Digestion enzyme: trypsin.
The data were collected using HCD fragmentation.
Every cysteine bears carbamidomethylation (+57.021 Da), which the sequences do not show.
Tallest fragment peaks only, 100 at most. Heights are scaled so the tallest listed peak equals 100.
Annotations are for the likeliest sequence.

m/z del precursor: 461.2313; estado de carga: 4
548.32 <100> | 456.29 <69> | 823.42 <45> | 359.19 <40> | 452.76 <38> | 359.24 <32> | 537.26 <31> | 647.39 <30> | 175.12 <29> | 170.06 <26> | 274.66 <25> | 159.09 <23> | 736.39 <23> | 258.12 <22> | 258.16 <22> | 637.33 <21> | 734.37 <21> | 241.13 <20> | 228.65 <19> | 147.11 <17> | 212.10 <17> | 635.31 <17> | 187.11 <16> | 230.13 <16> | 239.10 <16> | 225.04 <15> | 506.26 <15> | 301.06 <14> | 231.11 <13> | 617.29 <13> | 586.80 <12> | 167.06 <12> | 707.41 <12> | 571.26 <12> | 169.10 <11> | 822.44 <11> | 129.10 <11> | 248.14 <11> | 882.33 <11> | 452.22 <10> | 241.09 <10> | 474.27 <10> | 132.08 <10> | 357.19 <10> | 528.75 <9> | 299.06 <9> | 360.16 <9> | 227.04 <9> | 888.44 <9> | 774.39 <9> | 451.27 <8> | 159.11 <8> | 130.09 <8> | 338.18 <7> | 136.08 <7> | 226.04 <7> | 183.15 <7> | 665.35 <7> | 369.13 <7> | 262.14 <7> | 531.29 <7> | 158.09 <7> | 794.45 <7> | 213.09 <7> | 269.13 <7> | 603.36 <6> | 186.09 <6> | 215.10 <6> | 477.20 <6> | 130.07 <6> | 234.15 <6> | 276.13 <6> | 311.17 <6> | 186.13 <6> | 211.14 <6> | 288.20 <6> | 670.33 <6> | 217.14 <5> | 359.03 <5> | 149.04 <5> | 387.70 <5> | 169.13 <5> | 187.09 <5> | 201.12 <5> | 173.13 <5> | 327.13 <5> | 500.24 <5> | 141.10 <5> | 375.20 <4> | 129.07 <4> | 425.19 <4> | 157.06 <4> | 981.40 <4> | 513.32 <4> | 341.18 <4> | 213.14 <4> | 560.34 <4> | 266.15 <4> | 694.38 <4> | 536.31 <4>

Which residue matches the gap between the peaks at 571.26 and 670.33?
They sit 99.07 apart, and that matches valine (V) (residue mass 99.07).

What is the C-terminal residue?
Arginine, symbol R.

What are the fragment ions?
y1: 175.12
y3: 359.24
y4: 474.27
y5: 637.33
y6: 774.39
y6 2+: 387.70
y7: 888.44
y9 2+: 537.26
y10 2+: 586.80
b3: 360.16
b5: 571.26
b6: 670.33
y1-NH3: 158.09
y8-NH3 2+: 500.24
y9-NH3 2+: 528.75
a2: 217.14
imm(Y): 136.08

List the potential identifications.
IMDPNVVGQNHYDIAR
Chance of being right: 99%

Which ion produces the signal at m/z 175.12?
m/z 175.12 corresponds to y1, i.e. the last residue (R), charge 1+.